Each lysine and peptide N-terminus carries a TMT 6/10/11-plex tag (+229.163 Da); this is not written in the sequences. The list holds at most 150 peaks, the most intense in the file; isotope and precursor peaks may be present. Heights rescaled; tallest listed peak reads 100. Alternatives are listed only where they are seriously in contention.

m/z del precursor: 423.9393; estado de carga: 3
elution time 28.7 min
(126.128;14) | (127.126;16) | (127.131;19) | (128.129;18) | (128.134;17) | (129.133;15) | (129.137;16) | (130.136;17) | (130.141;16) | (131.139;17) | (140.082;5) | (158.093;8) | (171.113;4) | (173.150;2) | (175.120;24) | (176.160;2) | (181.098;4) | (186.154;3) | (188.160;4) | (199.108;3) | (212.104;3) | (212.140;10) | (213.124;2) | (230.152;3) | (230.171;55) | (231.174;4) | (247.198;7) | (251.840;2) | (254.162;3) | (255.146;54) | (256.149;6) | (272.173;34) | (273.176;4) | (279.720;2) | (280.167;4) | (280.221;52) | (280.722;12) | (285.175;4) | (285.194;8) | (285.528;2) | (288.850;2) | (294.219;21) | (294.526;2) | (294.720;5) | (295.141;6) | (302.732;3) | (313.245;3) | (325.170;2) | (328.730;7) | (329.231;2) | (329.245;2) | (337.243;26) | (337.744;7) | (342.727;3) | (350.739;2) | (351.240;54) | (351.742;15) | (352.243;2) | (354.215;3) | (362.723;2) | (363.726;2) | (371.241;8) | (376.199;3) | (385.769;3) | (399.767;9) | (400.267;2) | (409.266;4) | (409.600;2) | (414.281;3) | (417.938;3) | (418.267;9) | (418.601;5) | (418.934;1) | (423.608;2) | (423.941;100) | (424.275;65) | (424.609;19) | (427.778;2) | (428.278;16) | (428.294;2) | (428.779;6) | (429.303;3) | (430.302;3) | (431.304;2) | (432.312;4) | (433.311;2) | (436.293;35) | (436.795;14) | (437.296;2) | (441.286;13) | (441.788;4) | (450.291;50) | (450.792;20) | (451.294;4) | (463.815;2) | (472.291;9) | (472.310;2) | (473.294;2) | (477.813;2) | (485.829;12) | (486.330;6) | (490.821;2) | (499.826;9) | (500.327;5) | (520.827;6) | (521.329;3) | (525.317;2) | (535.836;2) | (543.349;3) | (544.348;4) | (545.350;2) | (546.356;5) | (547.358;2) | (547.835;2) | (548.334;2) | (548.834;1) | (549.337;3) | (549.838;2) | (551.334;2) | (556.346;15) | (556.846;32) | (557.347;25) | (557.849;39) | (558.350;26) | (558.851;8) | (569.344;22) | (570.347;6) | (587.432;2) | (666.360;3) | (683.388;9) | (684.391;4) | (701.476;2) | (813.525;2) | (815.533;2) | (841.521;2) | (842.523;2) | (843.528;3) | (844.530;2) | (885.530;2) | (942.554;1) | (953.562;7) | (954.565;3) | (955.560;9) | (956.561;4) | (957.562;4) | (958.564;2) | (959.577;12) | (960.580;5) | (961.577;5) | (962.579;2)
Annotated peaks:
175.12,y1
272.17,y2
371.24,y3
472.29,y4
569.34,y5
285.18,y5 2+
683.39,y6
587.43,b1
294.22,b1 2+
701.48,b2
351.24,b2 2+
399.77,b3 2+
450.29,b4 2+
499.83,b5 2+
158.09,y1-NH3
254.16,y2-H2O
255.15,y2-NH3
354.22,y3-NH3
551.33,y5-H2O
666.36,y6-NH3
342.73,b2-NH3 2+
441.29,b4-H2O 2+
490.82,b5-H2O 2+
417.94,p-H2O 3+
418.27,p-NH3 3+
423.94,p 3+
171.11,int PT-CO
181.10,int PT-H2O
199.11,int PT
212.10,int NP
230.17,intact tag
126.13,reporter
127.13,reporter
127.13,reporter
128.13,reporter
128.13,reporter
129.13,reporter
129.14,reporter
130.14,reporter
130.14,reporter
131.14,reporter
231.17,intact tag isotope
256.15,y2-NH3 isotope
273.18,y2 isotope
294.72,b1 2+ isotope
351.74,b2 2+ isotope
352.24,b2 2+ 2nd isotope
400.27,b3 2+ isotope
418.60,p-NH3 3+ isotope
418.93,p-NH3 3+ 2nd isotope
424.28,p 3+ isotope
424.61,p 3+ 2nd isotope
441.79,b4-H2O 2+ isotope
450.79,b4 2+ isotope
451.29,b4 2+ 2nd isotope
473.29,y4 isotope
500.33,b5 2+ isotope
570.35,y5 isotope
684.39,y6 isotope
Peptide call: KNPTVPR
P(correct): 99%
Modifications: only the fixed ones
Molecular formula: C51[13C]8H102N14[15N]2O14
Matched intensity: 60%
Precursor neutral mass: 1268.796 Da
Residues the ladder does not order: none

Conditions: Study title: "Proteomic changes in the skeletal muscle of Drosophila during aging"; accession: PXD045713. Organism(s): Drosophila melanogaster. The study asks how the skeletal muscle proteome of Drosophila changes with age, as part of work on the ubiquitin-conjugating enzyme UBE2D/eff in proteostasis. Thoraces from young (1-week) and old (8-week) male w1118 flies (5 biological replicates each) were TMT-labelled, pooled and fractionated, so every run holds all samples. Sample details: run type: fraction series; strain: w1118; material: thorax (skeletal muscle), male; mixed conditions: age 1 week and 8 weeks; fraction: 1. enzyme=trypsin. The spectra come from Orbitrap Fusion, and fragmentation was by HCD.